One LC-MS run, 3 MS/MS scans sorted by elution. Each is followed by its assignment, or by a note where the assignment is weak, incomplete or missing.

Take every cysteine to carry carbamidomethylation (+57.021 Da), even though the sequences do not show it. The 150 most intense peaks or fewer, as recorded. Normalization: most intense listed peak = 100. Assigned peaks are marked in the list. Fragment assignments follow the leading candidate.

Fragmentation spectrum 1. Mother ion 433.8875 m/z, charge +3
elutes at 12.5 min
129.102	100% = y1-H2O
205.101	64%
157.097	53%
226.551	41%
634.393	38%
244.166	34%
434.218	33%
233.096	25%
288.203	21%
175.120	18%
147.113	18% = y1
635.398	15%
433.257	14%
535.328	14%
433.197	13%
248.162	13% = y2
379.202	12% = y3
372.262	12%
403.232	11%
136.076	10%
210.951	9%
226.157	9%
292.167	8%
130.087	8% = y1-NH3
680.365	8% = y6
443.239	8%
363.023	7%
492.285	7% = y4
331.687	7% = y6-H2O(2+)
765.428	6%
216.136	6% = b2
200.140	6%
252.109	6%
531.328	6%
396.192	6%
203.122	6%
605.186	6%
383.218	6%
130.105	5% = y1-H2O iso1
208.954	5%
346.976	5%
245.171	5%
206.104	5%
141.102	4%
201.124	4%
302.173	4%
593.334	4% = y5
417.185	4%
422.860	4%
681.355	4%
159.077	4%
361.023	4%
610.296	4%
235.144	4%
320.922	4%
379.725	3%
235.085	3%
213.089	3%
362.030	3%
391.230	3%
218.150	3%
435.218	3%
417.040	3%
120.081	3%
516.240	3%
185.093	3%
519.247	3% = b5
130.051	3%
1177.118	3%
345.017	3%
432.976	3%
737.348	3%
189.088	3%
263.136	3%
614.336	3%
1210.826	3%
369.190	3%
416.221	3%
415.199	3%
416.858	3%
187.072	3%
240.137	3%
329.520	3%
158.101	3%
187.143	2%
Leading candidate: SKSSETSTIMTK
Est. probability: 0.90
Modifications: none
Formula: C52H94N14O22S
Intensity explained: 22%
From protein: Cytoskeleton assembly control protein (FOMPIDRAFT_1144834, S8EA64)

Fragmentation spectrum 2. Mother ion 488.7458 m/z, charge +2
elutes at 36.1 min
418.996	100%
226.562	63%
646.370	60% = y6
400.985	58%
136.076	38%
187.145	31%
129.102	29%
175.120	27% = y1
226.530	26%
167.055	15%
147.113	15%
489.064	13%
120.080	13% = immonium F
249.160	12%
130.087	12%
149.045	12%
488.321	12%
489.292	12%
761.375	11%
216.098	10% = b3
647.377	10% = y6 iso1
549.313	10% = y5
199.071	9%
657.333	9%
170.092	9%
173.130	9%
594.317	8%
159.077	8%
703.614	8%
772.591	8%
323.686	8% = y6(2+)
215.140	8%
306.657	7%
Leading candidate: GGTDPGLGFR
Est. probability: 0.80

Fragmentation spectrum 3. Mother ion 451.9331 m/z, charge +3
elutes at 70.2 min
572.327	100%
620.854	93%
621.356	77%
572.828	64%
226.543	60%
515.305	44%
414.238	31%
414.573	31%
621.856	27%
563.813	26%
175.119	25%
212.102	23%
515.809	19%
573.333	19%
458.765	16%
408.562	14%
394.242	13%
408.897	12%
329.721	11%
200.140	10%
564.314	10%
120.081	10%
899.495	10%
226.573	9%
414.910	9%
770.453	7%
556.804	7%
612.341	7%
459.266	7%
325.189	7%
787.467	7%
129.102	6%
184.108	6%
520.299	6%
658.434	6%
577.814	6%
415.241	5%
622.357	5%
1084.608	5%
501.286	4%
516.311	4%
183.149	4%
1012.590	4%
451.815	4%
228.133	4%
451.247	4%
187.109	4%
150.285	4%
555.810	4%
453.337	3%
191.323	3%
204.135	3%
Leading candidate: no peptide assigned

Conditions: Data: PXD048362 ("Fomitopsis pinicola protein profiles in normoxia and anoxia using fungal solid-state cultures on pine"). Sample organism: Fomitopsis pinicola. Shotgun proteomics compared the brown-rot fungus Fomitopsis pinicola grown in solid-state culture on pine wood under normoxia (air) and anoxia (nitrogen). The aim was to characterise the molecular changes, including wood-degrading enzymes, induced by each atmosphere. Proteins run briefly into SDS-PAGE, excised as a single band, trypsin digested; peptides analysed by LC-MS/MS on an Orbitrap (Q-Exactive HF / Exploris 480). Digested with trypsin. The mass spectrometer was Orbitrap Exploris 480.